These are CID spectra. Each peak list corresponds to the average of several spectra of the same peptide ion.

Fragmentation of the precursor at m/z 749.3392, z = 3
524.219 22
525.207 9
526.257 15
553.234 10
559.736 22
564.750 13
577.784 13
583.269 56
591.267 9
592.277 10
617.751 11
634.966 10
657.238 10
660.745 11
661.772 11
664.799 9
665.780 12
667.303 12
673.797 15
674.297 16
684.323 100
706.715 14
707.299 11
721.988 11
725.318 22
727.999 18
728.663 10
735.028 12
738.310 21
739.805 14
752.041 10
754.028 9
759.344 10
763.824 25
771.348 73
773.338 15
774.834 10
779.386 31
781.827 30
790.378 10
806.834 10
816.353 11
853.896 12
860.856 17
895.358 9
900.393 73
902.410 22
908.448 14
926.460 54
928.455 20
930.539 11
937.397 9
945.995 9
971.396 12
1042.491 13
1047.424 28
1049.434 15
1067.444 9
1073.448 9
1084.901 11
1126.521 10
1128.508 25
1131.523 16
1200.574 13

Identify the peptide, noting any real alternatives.
IETLHNAFN[Deamidated]SAM[Oxidation]ESTGYTSR - 98%

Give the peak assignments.
| m/z | ion |
|---|---|
| 526.26 | y4+ |
| 583.27 | y5+ |
| 684.32 | y6+ |
| 771.35 | y7+ |
| 900.39 | y8+ |
| 1047.42 | y9+ |
| 524.22 | y9++ |
| 559.74 | y10++ |
| 660.75 | y12++ |
| 895.36 | y16++ |
| 779.39 | b7+ |
| 926.46 | b8+ |
| 1128.51 | b10+ |
| 564.75 | b10++ |
| 673.80 | b12++ |
| 738.31 | b13++ |
| 781.83 | b14++ |
| 860.86 | b16++ |
| 667.30 | y6-NH3+ |
| 908.45 | b8-H2O+ |
| 591.27 | b11-H2O++ |
| 664.80 | b12-H2O++ |
| 773.34 | b14-NH3++ |
| 728.00 | precursor-CH4SO+++ |
| 674.30 | b12++ isotope |

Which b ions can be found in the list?
b7, b8, b10, b12, b13, b14 and b16.

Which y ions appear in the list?
y4, y5, y6, y7, y8, y9, y10, y12 and y16.

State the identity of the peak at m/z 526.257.
The m/z 526.257 peak is y4+, meaning the last 4 residues (YTSR), charge 1+.

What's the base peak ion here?
It is y6+ at m/z 684.323: the last 6 residues (TGYTSR), charge 1+.